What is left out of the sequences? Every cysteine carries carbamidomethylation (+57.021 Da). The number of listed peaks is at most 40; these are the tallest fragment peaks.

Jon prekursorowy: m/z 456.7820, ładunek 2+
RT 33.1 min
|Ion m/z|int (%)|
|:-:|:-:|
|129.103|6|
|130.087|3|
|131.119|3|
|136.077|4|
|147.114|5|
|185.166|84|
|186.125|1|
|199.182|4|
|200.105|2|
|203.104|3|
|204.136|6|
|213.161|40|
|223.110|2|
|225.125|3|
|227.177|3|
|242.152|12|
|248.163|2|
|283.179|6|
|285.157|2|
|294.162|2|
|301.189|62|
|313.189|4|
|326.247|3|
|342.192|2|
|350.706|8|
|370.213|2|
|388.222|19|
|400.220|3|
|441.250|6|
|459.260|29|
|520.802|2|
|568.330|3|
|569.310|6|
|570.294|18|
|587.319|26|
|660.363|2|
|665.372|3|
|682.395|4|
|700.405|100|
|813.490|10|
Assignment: VILQASPGK
P(correct): 0.99
PTMs: none
Elemental formula: C41H73N11O12
Matched intensity: 95%
Backbone bonds with an ion: 8 of 8
Protein: Carbonic anhydrase 5B, mitochondrial (CA5B, Q9Y2D0)
Organism: Homo sapiens
Observed mass: 911.549 Da
Order taken from the database: none
Labelled peaks: {"700.41": "y7", "185.17": "a2", "301.19": "y3", "213.16": "b2", "459.26": "y5", "587.32": "y6", "388.22": "y4", "570.29": "y6-NH3", "242.15": "internal-LQ", "813.49": "y8", "350.71": "y7 2+", "129.10": "y1-H2O", "441.25": "y5-H2O", "569.31": "y6-H2O", "283.18": "y3-H2O", "204.14": "y2", "147.11": "y1", "682.40": "y7-H2O", "313.19": "internal-LQA", "199.18": "internal-IL-CO", "400.22": "internal-LQAS", "227.18": "internal-IL", "326.25": "b3", "130.09": "y1-NH3", "370.21": "y4-H2O", "342.19": "y7-NH3 2+", "285.16": "y6-H2O 2+", "294.16": "y6 2+", "200.11": "internal-QA", "186.13": "y2-H2O"}

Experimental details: The biological source of the sample is Homo sapiens. The digest was prepared with trypsin. The method of fragmentation was HCD.